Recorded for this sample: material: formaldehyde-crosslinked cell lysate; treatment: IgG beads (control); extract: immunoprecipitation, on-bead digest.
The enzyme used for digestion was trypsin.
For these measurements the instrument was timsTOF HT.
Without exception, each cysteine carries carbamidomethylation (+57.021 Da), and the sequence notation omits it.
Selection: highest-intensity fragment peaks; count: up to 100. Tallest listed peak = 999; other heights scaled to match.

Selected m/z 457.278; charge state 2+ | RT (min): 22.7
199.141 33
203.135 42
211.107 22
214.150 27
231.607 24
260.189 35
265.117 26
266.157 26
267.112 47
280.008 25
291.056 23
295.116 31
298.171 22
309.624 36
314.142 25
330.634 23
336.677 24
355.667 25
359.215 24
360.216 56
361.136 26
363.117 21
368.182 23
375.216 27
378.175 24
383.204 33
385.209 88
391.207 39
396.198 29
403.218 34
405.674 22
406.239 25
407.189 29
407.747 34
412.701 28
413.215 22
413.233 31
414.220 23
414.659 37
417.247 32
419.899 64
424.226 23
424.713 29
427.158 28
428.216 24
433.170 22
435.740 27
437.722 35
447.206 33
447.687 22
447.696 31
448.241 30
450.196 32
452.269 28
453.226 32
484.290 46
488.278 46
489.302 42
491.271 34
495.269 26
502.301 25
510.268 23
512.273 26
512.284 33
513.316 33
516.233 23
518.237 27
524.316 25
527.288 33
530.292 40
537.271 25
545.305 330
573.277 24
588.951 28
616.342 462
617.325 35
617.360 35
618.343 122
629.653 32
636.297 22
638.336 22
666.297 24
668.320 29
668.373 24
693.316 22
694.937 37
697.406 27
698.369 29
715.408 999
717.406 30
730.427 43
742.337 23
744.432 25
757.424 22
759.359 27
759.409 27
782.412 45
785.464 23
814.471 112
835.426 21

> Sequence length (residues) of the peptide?
The peptide is 11 residues long.

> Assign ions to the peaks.
417.247,y5
488.278,y6
545.305,y7
616.342,y8
715.408,y9
814.471,y10
407.747,y10(2+)
199.141,b2

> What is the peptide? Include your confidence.
VVVAGAGGVGK
P(correct): 99%